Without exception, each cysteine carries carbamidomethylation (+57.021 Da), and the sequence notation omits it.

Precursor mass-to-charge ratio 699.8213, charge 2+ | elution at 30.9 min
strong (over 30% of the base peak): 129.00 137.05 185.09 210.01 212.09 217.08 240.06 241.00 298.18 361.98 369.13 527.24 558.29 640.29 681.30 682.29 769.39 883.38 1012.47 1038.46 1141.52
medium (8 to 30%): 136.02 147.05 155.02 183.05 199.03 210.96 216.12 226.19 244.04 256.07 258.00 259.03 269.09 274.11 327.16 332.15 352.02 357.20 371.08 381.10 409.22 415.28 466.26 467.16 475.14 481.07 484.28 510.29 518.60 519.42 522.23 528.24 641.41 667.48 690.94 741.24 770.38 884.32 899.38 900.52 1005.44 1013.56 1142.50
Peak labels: y1 185.09; b2-H2O 240.06; b2 258.00; y2 298.18; b3-H2O 369.13; y4-NH3 510.29; y4 527.24; y4 iso1 528.24; y5 640.29; y5 iso1 641.41; precursor-H2O^2 690.94; b6-H2O 741.24; y6 769.39; y6 iso1 770.38; y7 883.38; y7 iso1 884.32; y8 1012.47; y8 iso1 1013.56; y9 1141.52; y9 iso1 1142.50
Suggested sequence: EQEENEINDIR(+10)
Certainty: 99%
Other possibilities: -
Molecular formula: C49[13C]6H89N13[15N]4O25
Theoretical neutral mass: 1397.6298 Da
Mass error: -1.3 ppm
Bond coverage: 8 of 10
From protein: Fe-S cluster assembly protein DRE2 (DRE2, P36152)
Protein positions: 272-282
Taxon: Saccharomyces cerevisiae
Residues the ladder does not order: E1-Q2, N8-D9

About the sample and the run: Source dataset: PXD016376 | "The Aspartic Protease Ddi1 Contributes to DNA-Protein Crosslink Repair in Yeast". Organism: Saccharomyces cerevisiae. enzyme=trypsin. Mass spectrometer Orbitrap Fusion, fragmentation HCD. Low-resolution MS/MS; allow 0.5 m/z on fragment masses.